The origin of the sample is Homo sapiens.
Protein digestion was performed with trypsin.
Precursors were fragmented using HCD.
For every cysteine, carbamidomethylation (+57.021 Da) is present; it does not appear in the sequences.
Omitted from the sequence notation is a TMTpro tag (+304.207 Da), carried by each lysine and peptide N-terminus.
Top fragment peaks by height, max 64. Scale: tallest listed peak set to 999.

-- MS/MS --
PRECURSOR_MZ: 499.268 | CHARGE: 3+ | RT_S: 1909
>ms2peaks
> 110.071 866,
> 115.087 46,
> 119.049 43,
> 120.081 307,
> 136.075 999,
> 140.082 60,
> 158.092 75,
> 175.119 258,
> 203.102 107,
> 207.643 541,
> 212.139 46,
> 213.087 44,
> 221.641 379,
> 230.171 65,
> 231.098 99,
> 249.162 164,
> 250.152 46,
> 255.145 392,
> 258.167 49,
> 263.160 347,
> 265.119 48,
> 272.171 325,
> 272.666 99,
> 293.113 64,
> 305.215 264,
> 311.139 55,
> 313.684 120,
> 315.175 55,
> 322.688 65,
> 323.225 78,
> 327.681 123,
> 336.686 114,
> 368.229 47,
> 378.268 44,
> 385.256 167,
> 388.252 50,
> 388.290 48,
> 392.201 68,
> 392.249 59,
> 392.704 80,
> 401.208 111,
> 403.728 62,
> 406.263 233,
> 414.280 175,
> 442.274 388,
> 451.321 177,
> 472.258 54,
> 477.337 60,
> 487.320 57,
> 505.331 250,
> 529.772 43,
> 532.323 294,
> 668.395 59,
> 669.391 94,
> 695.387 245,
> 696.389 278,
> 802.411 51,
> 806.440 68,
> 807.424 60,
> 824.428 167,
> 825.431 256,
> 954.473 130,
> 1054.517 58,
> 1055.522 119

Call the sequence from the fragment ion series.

Neutral precursor mass: 1494.782 Da, from m/z 499.268 at charge 3+.

From a start of water plus a proton (19.018), the y ions read from the C-terminal end:
y1 175.119: +156.101 = R
y2 272.171: +97.052 = P
y3 385.256: +113.085 = L/I
y4 532.323: +147.067 = F
y5 695.387: +163.064 = Y
y6 824.428: +129.041 = E
y8 1054.517: +230.089 = possibly E + T, or M + V
Remaining mass between the last y ion and MH+: 441.27 = H with the terminal +304.21

Sequence with mass gaps: H(230.089 Da)EYFLPR. Each L may be isoleucine.

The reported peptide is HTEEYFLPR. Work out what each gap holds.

TE weighs 230.090, for the gap of 230.089.
Calculated mass 1494.779 Da; observed 1494.782 Da.

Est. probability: 0.99
Interpreted peaks: {"175.119": "y1", "272.171": "y2", "385.256": "y3", "532.323": "y4", "695.387": "y5", "824.428": "y6", "1054.517": "y8", "442.274": "b1", "221.641": "b1(2+)", "336.686": "b3(2+)", "401.208": "b4(2+)", "158.092": "y1-NH3", "255.145": "y2-NH3", "368.229": "y3-NH3", "263.160": "b2-H2O(2+)", "327.681": "b3-H2O(2+)", "392.201": "b4-H2O(2+)", "414.280": "a1", "203.102": "int. TE-CO", "213.087": "int. TE-H2O", "231.098": "int. TE", "265.119": "int. EY-CO", "293.113": "int. EY", "311.139": "int. YF", "110.071": "imm H", "120.081": "imm F", "136.075": "imm Y", "305.215": "intact tag"}